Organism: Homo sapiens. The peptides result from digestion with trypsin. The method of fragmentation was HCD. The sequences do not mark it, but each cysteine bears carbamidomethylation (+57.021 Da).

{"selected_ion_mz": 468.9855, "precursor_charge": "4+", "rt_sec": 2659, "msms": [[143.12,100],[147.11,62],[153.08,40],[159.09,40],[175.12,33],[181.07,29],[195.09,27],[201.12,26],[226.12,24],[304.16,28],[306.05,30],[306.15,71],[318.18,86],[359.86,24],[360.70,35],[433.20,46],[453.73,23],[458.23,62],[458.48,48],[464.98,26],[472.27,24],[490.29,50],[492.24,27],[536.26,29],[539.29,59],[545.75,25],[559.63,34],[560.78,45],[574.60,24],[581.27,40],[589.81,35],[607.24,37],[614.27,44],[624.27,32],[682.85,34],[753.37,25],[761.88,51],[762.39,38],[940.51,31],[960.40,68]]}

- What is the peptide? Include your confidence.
  [Carbamyl]-HGIGTDATHAEHIETIK
Match probability: 99%
Other possibilities: none close

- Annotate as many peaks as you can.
  147.11 [y1], 153.08 [a1], 181.07 [b1], 359.86 [y9+++], 472.27 [y4-H2O], 490.29 [y4], 539.29 [y9++], 589.81 [y10++], 624.27 [b6], 682.85 [y12++], 753.37 [y14-NH3++], 761.88 [y14++], 940.51 [y8]

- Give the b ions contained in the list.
  b1 and b6.